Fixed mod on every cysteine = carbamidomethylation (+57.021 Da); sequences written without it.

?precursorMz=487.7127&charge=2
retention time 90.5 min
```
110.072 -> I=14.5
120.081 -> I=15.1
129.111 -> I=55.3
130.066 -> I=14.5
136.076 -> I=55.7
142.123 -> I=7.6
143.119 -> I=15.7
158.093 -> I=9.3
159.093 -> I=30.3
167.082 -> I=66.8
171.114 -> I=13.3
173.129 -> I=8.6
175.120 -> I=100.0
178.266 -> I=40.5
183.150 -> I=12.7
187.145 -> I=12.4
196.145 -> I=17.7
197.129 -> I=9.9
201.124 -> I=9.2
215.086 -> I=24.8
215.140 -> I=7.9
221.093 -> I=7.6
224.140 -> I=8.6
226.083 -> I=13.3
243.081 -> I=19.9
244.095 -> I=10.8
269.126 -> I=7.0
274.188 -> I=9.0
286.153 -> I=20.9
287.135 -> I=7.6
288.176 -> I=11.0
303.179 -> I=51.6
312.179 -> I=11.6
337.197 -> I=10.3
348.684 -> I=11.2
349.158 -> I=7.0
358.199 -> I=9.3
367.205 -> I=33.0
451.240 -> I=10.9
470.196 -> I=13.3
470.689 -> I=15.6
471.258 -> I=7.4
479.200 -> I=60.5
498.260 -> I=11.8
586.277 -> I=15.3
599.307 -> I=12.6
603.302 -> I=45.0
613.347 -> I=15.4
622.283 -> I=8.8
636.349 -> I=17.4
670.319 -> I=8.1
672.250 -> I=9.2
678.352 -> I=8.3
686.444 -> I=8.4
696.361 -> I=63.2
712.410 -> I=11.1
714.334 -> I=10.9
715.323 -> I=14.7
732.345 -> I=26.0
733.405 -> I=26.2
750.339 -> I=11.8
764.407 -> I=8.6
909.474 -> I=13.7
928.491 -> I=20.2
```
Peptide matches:
1. [-17.0265]-QMENWQR	very strong
Molecular formula: C41H59N13O13S
Precursor error: +3.3 ppm
Share of listed intensity explained: 35%
Cleavages seen: 4 of 6
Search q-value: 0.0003
Source protein: Probable 3-oxoacyl-(Acyl-acp) synthase II protein (RHE_CH02476, Q2K7D3)
Protein positions: 70-76
Observed mass: 973.411 Da
Order not shown by the fragments: Q1-M2, N4-W5
Ions assigned: 158.09 (y1-NH3) | 159.09 (immonium W) | 175.12 (y1) | 215.09 (a2) | 243.08 (b2) | 286.15 (y2-NH3) | 303.18 (y2) | 479.20 (precursor-NH3++) | 586.28 (y4-NH3) | 603.30 (y4) | 672.25 (b5) | 714.33 (y5-H2O) | 715.32 (y5-NH3) | 732.35 (y5)

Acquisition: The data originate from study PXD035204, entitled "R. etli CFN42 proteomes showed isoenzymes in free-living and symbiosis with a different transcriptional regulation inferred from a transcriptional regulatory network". Sample species: Rhizobium etli CFN 42. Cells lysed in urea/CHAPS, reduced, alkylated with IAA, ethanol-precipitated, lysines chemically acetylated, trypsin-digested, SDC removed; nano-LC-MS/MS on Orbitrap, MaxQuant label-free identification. Experimental condition: strain: CFN42; material: bacteroids from root nodules; setting: symbiosis with Phaseolus vulgaris; time: 18 days post-inoculation. Proteins were digested with trypsin. Fragment spectra were generated by HCD and measured on LTQ.